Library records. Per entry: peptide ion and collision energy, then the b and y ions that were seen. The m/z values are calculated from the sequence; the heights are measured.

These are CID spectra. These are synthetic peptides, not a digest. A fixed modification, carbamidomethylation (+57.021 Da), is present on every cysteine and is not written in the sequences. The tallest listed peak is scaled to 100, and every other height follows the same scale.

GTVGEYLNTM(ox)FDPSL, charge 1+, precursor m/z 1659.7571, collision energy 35
- [607.272,4%] b6
- [720.356,7%] b7
- [725.317,2%] y6
- [826.365,5%] y7
- [834.399,4%] b8
- [935.447,5%] b9
- [940.408,8%] y8
- [1053.492,8%] y9
- [1082.482,8%] b10
- [1216.555,6%] y10
- [1229.551,8%] b11
- [1344.578,100%] b12
- [1345.598,12%] y11
- [1402.620,7%] y12
- [1501.688,3%] y13
- [1528.662,19%] b14

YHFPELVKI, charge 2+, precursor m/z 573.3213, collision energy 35
- [260.197,16%] y2
- [273.129,9%] b4²⁺
- [301.130,84%] b2
- [349.726,1%] y6²⁺
- [359.265,9%] y3
- [423.260,2%] y7²⁺
- [443.727,3%] b7²⁺
- [448.198,48%] b3
- [472.349,9%] y4
- [491.790,15%] y8²⁺
- [507.774,29%] b8²⁺
- [545.251,35%] b4
- [601.392,1%] y5
- [674.293,5%] b5
- [698.445,53%] y6
- [787.377,13%] b6
- [845.513,100%] y7
- [886.446,64%] b7
- [1014.541,6%] b8

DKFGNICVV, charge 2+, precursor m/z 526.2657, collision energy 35
- [217.155,15%] y2
- [224.613,2%] b4²⁺
- [244.129,36%] b2
- [377.185,89%] y3
- [391.198,8%] b3
- [418.192,5%] b7²⁺
- [448.219,9%] b4
- [467.726,74%] b8²⁺
- [468.752,29%] y8²⁺
- [490.269,25%] y4
- [562.262,20%] b5
- [604.312,7%] y5
- [661.334,7%] y6
- [675.346,100%] b6
- [808.402,82%] y7
- [835.377,41%] b7
- [934.445,62%] b8

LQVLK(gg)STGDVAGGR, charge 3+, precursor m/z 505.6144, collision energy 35
- [242.150,22%] b2
- [289.162,13%] y3
- [341.218,13%] b3
- [348.724,2%] b5²⁺
- [360.199,29%] y4
- [366.685,2%] y8²⁺
- [392.240,1%] b6²⁺
- [410.201,6%] y9²⁺
- [442.764,3%] b7²⁺
- [454.302,9%] b4
- [459.267,7%] y5
- [471.274,3%] b8²⁺
- [528.788,4%] b9²⁺
- [531.270,10%] y10²⁺
- [574.294,6%] y6
- [578.322,11%] b10²⁺
- [587.812,23%] y11²⁺
- [613.841,7%] b11²⁺
- [631.316,13%] y7
- [637.347,100%] y12²⁺
- [696.440,6%] b5
- [701.376,3%] y13²⁺
- [732.363,2%] y8
- [783.472,2%] b6
- [819.396,4%] y9

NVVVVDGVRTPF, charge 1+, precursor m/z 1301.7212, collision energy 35
- [511.324,1%] b5
- [676.378,100%] y6
- [683.372,1%] b7
- [782.441,1%] b8
- [791.405,1%] y7
- [938.542,10%] b9
- [989.541,1%] y9
- [1039.589,8%] b10
- [1136.642,4%] b11
- [1187.678,1%] y11

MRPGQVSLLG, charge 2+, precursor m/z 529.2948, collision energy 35
- [189.123,4%] y2
- [285.644,3%] b5²⁺
- [288.149,9%] b2
- [302.207,3%] y3
- [389.239,2%] y4
- [435.237,13%] b8²⁺
- [442.223,2%] b4
- [463.775,8%] y9²⁺
- [488.308,3%] y5
- [491.779,100%] b9²⁺
- [570.282,3%] b5
- [616.366,1%] y6
- [669.350,5%] b6
- [673.388,1%] y7
- [756.382,2%] b7
- [770.441,12%] y8
- [869.466,12%] b8

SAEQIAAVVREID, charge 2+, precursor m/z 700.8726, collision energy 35
- [247.129,2%] y2
- [288.119,1%] b3
- [376.171,2%] y3
- [416.178,3%] b4
- [513.291,11%] b10²⁺
- [529.262,10%] b5
- [532.273,36%] y4
- [557.317,1%] y10²⁺
- [577.812,55%] b11²⁺
- [600.299,9%] b6
- [621.838,4%] y11²⁺
- [631.341,29%] y5
- [634.354,100%] b12²⁺
- [657.357,3%] y12²⁺
- [671.336,11%] b7
- [730.409,14%] y6
- [770.404,23%] b8
- [801.446,15%] y7
- [869.473,27%] b9
- [872.484,21%] y8
- [985.568,4%] y9
- [1025.574,17%] b10
- [1113.626,2%] y10
- [1154.616,47%] b11

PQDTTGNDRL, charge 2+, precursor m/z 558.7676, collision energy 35
- [226.119,33%] b2
- [288.203,18%] y2
- [341.146,28%] b3
- [388.698,2%] y7²⁺
- [403.230,5%] y3
- [442.193,7%] b4
- [493.220,16%] b9²⁺
- [510.241,8%] y9²⁺
- [517.273,4%] y4
- [543.241,6%] b5
- [574.294,31%] y5
- [675.342,26%] y6
- [714.305,1%] b7
- [776.390,35%] y7
- [829.332,11%] b8
- [891.417,100%] y8
- [1019.475,10%] y9

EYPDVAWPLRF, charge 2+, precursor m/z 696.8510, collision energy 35
- [293.113,3%] b2
- [322.187,4%] y2
- [532.324,100%] y4
- [550.798,93%] y9²⁺
- [604.261,8%] b5
- [614.311,14%] b10²⁺
- [632.330,1%] y10²⁺
- [675.298,12%] b6
- [718.404,41%] y5
- [789.441,28%] y6
- [861.378,19%] b7
- [888.509,4%] y7
- [1003.536,2%] y8
- [1071.515,1%] b9
- [1100.589,14%] y9

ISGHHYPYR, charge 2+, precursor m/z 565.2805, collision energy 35
- [175.119,4%] y1
- [338.182,4%] y2
- [368.182,18%] y5²⁺
- [395.204,25%] b4
- [435.235,84%] y3
- [436.712,53%] y6²⁺
- [465.222,47%] y7²⁺
- [508.738,80%] y8²⁺
- [532.263,47%] b5
- [598.298,100%] y4
- [695.326,51%] b6
- [735.357,100%] y5
- [792.379,2%] b7
- [872.416,4%] y6
- [929.438,10%] y7
- [955.442,10%] b8

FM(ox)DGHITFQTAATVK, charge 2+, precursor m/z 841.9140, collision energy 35
- [246.181,1%] y2
- [295.111,1%] b2
- [347.229,7%] y3
- [410.138,3%] b3
- [418.266,6%] y4
- [467.159,2%] b4
- [489.303,6%] y5
- [540.308,13%] y10²⁺
- [547.242,1%] b9²⁺
- [590.351,12%] y6
- [597.766,3%] b10²⁺
- [604.218,22%] b5
- [608.838,8%] y11²⁺
- [633.285,7%] b11²⁺
- [637.349,13%] y12²⁺
- [668.803,6%] b12²⁺
- [694.862,22%] y13²⁺
- [717.302,39%] b6
- [718.409,21%] y7
- [719.327,9%] b13²⁺
- [768.861,8%] b14²⁺
- [818.350,11%] b7
- [865.478,24%] y8
- [965.419,8%] b8
- [966.525,100%] y9
- [1079.609,51%] y10
- [1093.477,10%] b9
- [1194.525,4%] b10
- [1216.668,10%] y11
- [1265.562,7%] b11
- [1273.690,12%] y12
- [1336.599,10%] b12
- [1388.717,12%] y13
- [1437.647,5%] b13
- [1536.715,5%] b14

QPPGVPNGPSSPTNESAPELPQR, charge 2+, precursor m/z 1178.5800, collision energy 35
- [400.230,11%] y3
- [479.261,1%] b5
- [513.314,13%] y4
- [739.410,47%] y6
- [810.447,7%] y7
- [833.905,3%] y16²⁺
- [897.479,11%] y8
- [931.463,9%] b10
- [939.453,100%] y18²⁺
- [988.987,2%] y19²⁺
- [1026.521,4%] y9
- [1066.024,85%] y21²⁺
- [1114.551,11%] y22²⁺
- [1115.548,4%] b12
- [1140.564,5%] y10
- [1338.665,20%] y12
- [1425.697,6%] y13
- [1512.729,1%] y14
- [1609.782,6%] y15
- [1617.750,2%] b17
- [1666.803,6%] y16
- [1877.899,17%] y18